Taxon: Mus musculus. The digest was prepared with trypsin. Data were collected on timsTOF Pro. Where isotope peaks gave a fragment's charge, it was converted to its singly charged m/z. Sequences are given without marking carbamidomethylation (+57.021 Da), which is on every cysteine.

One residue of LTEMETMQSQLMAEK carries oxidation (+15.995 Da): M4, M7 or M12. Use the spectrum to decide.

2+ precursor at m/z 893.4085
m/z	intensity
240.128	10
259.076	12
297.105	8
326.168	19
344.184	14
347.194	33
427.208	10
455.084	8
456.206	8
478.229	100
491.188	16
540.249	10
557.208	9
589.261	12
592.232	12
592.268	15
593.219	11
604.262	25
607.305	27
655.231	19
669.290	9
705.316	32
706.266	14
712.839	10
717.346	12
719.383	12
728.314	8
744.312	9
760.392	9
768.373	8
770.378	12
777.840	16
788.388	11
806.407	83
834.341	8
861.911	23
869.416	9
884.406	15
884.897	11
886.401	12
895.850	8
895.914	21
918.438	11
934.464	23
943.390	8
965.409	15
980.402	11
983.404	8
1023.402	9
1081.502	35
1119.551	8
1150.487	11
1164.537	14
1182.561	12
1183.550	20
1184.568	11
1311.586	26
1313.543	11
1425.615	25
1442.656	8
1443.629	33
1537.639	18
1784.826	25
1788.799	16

The modification lies on M7, hence LTEMETM[Oxidation]QSQLMAEK. Fits M7, not M4: b6 at 705.316, y9 at 1081.502 and y11 at 1311.586. Looking at y4 at 478.229, y7 at 806.407 and y8 at 934.464, the match is with M7, not with M12.

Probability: 99%
Peak identities:
- 347.194: y3
- 478.229: y4
- 719.383: y6
- 806.407: y7
- 934.464: y8
- 1081.502: y9
- 1182.561: y10
- 1311.586: y11
- 1442.656: y12
- 344.184: b3
- 604.262: b5
- 705.316: b6
- 980.402: b8
- 788.388: y7-H2O
- 1164.537: y10-H2O
- 1425.615: y12-NH3
- 777.840: y13-NH3++
- 326.168: b3-H2O
- 834.341: b7-H2O
- 884.406: parent-H2O++
- 884.897: parent-NH3++